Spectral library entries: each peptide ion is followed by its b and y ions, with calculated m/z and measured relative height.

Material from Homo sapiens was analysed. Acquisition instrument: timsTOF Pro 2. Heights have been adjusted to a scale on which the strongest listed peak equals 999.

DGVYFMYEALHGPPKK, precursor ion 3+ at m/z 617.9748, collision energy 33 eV
570.314	999 y10++
435.187	991 b4
272.124	878 b3
709.368	863 y12++
868.945	651 y15++
790.900	643 y13++
526.335	620 y5
372.261	598 y3
635.834	553 y11++
663.394	553 y6
1417.730	553 y12
469.313	522 y4
582.256	492 b5
847.515	492 y8
275.208	484 y2
776.478	416 y7
1139.621	401 y10
1270.661	356 y11
976.557	340 y9
713.296	212 b6

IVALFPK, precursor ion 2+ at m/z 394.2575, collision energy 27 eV
575.355	999 y5
244.166	933 y2
674.424	557 y6
391.234	550 y3
397.281	419 b4
284.197	347 b3
544.349	341 b5
213.160	275 b2
504.318	203 y4

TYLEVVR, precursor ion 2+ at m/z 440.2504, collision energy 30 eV
615.382	999 y5
502.298	456 y4
265.118	370 b2
373.256	259 y3
507.245	181 b4
606.313	156 b5
778.446	152 y6